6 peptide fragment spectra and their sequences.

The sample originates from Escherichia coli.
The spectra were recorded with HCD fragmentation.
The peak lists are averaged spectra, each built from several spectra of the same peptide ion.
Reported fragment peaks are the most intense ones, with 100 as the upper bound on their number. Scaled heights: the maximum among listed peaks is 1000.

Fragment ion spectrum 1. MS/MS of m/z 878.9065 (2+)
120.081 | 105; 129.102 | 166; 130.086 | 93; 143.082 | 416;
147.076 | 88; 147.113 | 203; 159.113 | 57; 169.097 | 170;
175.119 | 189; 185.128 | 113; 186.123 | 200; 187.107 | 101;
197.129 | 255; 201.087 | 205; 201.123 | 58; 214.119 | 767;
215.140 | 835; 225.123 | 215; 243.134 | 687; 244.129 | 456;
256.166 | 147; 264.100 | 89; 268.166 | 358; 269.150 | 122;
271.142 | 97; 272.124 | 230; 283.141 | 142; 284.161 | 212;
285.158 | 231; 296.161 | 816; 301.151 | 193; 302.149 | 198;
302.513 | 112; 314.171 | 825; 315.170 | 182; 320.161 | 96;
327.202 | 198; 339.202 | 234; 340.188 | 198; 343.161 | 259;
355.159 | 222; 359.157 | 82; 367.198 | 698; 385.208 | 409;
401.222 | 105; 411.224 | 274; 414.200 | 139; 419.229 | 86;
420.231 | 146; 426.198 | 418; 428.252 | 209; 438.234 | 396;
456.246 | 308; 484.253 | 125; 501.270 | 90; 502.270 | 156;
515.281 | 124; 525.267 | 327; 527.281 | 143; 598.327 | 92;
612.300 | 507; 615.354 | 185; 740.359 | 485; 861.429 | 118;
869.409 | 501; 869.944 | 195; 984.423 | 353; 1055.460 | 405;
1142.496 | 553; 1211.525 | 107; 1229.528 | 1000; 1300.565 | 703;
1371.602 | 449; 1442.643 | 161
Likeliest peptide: ELAAAASSADEGASVAYK[+45.9877], probability 90%
Interpreted peaks: 243.13 [b2], 314.17 [b3], 385.21 [b4], 456.25 [b5], 527.28 [b6], 225.12 [b2-H2O], 296.16 [b3-H2O], 367.20 [b4-H2O], 438.23 [b5-H2O], 1055.46 [b12-H2O], 215.14 [a2], 428.25 [a5], 214.12 [internal-AAA], 256.17 [internal-LAA], 285.16 [internal-AAAA], 301.15 [internal-AAAS], 315.17 [internal-GASV], 327.20 [internal-LAAA]

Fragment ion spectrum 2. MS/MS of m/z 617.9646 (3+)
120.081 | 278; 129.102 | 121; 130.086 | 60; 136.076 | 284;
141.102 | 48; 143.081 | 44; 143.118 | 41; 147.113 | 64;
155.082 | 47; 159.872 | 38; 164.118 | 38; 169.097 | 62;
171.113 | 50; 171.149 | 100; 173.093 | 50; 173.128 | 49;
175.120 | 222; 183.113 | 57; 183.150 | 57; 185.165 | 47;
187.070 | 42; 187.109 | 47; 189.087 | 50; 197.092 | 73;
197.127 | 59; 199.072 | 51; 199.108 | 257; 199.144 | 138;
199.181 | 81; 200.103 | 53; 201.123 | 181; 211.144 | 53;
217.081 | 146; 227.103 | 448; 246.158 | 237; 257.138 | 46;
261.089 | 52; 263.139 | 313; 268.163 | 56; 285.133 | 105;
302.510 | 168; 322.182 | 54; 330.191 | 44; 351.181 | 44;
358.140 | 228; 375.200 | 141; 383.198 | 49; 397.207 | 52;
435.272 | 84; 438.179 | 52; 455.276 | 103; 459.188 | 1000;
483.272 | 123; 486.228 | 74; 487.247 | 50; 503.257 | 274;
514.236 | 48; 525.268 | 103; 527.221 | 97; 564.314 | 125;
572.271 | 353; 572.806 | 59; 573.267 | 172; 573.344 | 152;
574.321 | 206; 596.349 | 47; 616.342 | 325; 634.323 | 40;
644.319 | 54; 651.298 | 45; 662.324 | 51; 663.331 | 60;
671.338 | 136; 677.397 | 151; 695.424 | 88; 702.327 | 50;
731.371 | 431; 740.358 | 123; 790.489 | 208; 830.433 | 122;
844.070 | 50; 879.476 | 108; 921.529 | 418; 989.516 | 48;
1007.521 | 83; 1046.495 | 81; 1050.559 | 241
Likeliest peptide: M[+15.9949]PSFDIVSEVDLQEAR, probability 99%
Interpreted peaks: 175.12 [y1], 246.16 [y2], 375.20 [y3], 503.26 [y4], 616.34 [y5], 731.37 [y6], 830.43 [y7], 486.23 [y4-NH3], 120.08 [F immonium]

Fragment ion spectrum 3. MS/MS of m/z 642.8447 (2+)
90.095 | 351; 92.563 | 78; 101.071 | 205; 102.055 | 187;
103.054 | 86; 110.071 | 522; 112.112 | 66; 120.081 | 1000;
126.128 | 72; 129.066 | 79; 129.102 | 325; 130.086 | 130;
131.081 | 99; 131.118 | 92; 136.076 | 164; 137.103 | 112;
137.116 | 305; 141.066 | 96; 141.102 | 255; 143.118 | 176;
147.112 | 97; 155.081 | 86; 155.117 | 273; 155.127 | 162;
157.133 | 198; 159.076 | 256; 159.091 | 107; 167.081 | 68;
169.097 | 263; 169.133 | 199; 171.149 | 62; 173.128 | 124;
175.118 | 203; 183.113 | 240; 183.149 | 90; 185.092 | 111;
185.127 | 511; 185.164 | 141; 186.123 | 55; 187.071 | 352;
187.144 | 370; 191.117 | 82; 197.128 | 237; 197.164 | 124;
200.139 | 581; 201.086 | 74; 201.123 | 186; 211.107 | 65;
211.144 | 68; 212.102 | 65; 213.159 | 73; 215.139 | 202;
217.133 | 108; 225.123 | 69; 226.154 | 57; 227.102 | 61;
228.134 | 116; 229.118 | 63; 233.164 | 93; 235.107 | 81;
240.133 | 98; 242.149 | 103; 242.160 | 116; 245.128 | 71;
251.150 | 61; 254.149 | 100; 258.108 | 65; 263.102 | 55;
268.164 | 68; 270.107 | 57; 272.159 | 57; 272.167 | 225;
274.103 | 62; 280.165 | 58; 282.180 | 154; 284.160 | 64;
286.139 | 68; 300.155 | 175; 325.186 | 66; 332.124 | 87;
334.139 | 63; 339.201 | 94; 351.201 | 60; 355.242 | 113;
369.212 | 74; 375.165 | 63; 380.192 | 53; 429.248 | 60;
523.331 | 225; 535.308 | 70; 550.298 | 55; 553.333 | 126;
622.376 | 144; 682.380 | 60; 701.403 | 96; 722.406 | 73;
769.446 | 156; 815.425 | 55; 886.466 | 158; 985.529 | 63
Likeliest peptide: DALVADFPGLTR[+10.0083], probability 99%
Interpreted peaks: 185.13 [y1], 553.33 [y5], 815.43 [y7], 985.53 [y9], 187.07 [b2], 300.16 [b3], 268.16 [y2-H2O], 682.38 [y6-H2O], 159.08 [a2], 272.16 [a3], 286.14 [internal-VAD], 334.14 [internal-ADF], 369.21 [internal-PGLT], 120.08 [F immonium]

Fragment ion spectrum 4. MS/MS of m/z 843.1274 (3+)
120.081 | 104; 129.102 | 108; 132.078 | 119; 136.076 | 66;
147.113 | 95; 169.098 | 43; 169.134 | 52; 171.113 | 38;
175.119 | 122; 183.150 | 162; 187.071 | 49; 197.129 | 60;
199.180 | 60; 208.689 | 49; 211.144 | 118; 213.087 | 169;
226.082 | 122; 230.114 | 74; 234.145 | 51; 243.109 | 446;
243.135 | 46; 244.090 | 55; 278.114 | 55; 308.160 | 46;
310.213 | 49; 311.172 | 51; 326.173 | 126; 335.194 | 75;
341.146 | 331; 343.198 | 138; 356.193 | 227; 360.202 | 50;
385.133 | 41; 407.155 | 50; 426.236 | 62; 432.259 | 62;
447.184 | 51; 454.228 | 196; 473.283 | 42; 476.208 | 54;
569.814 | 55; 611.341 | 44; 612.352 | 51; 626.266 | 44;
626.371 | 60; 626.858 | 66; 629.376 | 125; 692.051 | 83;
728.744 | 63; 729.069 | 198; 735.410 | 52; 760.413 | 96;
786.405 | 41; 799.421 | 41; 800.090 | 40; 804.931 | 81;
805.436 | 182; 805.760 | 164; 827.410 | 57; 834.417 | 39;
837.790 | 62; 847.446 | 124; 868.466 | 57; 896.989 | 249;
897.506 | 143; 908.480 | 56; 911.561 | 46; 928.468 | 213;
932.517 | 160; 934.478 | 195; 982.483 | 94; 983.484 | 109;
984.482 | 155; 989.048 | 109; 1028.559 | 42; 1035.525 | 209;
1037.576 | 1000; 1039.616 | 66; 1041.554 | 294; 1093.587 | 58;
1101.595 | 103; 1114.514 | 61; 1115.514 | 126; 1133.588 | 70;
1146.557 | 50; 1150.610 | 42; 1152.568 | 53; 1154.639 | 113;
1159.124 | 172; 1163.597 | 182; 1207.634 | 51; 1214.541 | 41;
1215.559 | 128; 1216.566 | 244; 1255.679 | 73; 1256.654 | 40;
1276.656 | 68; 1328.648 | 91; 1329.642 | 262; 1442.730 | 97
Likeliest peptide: LPDQPLAGKPVLIQTSSMGVIGGAR, carrying a sodium ion in place of a proton (+21.982 Da) at an undetermined site, probability 99%
Interpreted peaks: 175.12 [y1], 360.20 [y4], 473.28 [y5], 629.38 [y7], 760.41 [y8], 847.45 [y9], 934.48 [y10], 1035.53 [y11], 1163.60 [y12], 1276.66 [y13], 1159.12 [y23++], 1207.63 [y24++], 805.44 [y24+++], 211.14 [b2], 476.21 [b4], 569.81 [b11++], 626.37 [b12++], 612.35 [y7-NH3], 1146.56 [y12-NH3], 1150.61 [y23-NH3++], 183.15 [a2], 805.76 [y24+++ M+1]

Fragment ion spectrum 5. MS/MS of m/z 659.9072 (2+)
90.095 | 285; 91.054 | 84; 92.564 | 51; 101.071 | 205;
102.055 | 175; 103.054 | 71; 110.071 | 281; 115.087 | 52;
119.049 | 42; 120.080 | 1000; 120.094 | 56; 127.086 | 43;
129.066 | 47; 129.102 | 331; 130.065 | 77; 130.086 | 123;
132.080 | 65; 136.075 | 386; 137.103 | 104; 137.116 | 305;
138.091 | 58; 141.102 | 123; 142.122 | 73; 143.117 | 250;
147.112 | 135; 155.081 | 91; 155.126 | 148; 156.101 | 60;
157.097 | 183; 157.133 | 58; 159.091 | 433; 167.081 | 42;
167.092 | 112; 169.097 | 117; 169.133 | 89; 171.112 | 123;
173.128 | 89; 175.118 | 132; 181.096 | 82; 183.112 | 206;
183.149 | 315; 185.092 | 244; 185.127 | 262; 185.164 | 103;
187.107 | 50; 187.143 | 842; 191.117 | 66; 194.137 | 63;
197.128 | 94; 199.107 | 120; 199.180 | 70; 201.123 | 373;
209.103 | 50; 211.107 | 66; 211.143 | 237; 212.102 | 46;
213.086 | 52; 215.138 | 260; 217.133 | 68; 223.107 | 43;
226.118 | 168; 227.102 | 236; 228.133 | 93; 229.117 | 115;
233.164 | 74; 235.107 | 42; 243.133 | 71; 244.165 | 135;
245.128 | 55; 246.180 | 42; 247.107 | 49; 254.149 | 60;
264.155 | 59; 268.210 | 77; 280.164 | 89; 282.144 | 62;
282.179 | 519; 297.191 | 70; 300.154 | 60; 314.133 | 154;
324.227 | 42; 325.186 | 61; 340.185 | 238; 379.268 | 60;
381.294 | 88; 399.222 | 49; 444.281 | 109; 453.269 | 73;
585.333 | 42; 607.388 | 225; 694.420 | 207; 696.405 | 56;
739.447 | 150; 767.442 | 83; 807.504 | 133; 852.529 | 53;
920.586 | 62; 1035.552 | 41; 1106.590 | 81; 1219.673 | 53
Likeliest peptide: TISPLISPELLK[+8.0142], probability 99%
Interpreted peaks: 155.13 [y1], 268.21 [y2], 381.29 [y3], 607.39 [y5], 694.42 [y6], 807.50 [y7], 920.59 [y8], 215.14 [b2], 399.22 [b4], 137.12 [y1-H2O], 197.13 [b2-H2O], 187.14 [a2], 102.06 [E immonium]

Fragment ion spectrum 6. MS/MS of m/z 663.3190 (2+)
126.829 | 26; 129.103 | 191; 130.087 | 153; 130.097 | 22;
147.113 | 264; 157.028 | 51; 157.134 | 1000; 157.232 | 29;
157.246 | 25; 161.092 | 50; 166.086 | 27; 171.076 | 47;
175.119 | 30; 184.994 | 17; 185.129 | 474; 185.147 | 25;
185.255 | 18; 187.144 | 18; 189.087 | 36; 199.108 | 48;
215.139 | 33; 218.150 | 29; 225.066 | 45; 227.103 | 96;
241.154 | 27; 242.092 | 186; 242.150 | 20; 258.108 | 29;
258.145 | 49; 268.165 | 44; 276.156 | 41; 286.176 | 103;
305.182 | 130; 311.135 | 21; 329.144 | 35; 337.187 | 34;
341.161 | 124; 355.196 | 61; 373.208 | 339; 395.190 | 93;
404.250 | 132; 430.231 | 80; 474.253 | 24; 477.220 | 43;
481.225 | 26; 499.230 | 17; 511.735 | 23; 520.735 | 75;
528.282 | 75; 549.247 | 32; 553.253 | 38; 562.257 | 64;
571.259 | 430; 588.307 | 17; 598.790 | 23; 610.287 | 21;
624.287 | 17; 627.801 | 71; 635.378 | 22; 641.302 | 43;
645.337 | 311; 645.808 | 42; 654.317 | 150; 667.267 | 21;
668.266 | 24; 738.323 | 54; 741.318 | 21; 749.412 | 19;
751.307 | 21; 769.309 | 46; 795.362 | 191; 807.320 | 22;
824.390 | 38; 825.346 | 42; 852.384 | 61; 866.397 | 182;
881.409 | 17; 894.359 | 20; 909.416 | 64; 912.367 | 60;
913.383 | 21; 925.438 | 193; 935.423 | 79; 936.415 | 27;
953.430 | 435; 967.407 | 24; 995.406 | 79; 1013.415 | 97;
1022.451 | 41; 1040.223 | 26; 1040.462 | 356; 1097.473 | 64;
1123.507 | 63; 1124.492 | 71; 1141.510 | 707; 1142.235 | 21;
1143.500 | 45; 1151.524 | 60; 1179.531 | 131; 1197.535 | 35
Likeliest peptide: AITSSAGNQTPEK and a sodium ion in place of a proton (+21.982 Da), position not fixed by the fragments, probability 99%
Interpreted peaks: 147.11 [y1], 395.19 [y3], 795.36 [y7], 866.40 [y8], 953.43 [y9], 477.22 [y9++], 1040.46 [y10], 520.74 [y10++], 1141.51 [y11], 571.26 [y11++], 627.80 [y12++], 185.13 [b2], 286.18 [b3], 373.21 [b4], 1179.53 [b12], 129.10 [y1-H2O], 130.09 [y1-NH3], 935.42 [y9-H2O], 1022.45 [y10-H2O], 511.74 [y10-H2O++], 1123.51 [y11-H2O], 1124.49 [y11-NH3], 562.26 [y11-H2O++], 268.17 [b3-H2O], 355.20 [b4-H2O], 157.13 [a2], 1151.52 [a12], 654.32 [prec-H2O++], 161.09 [internal-TS-CO], 171.08 [internal-TS-H2O], 187.14 [internal-IT-CO], 189.09 [internal-TS], 199.11 [internal-TP], 215.14 [internal-IT], 936.42 [y9-H2O M+1]